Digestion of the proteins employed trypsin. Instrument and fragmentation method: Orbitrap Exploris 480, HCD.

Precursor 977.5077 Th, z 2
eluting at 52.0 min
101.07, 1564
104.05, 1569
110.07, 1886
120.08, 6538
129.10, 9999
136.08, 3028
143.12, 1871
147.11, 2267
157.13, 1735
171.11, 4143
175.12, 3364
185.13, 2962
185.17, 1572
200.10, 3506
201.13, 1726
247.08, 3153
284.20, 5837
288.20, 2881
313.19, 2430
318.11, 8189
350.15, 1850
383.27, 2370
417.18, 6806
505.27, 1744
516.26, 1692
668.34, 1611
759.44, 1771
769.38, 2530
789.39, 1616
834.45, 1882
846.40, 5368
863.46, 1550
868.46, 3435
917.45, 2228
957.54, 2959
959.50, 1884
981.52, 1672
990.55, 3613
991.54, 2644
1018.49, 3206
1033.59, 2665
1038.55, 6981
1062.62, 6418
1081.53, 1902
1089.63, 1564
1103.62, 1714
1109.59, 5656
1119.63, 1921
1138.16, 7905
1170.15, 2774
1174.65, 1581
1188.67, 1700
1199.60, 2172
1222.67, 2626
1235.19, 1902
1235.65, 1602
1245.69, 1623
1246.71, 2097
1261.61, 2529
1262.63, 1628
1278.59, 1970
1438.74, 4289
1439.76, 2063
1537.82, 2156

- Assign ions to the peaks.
  147.11 y1 +K, 505.27 y5, 668.34 y6 +Y, 769.38 y7 +T, 868.46 y8 +V, 981.52 y9 +I, 1038.55 y10 +G, 1109.59 y11 +A, 1222.67 y12 +I, 1438.74 y14 +SE, 1537.82 y15 +V, 247.08 b2 +DM, 318.11 b3 +A, 417.18 b4 +V, 516.26 b5 +V, 129.10 y1-H2O, 104.05 imm(M), 136.08 imm(Y)

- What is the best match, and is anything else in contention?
  1) DMAVVSEIAGIVTYAGETK, 99%

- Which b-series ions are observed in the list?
  b2, b3, b4 and b5.

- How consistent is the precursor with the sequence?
  Against the calculated m/z of 977.4955, the error is +12.5 ppm.

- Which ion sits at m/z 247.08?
  Peak at m/z 247.08, assigned b2: the first 2 residues (DM), charge 1+.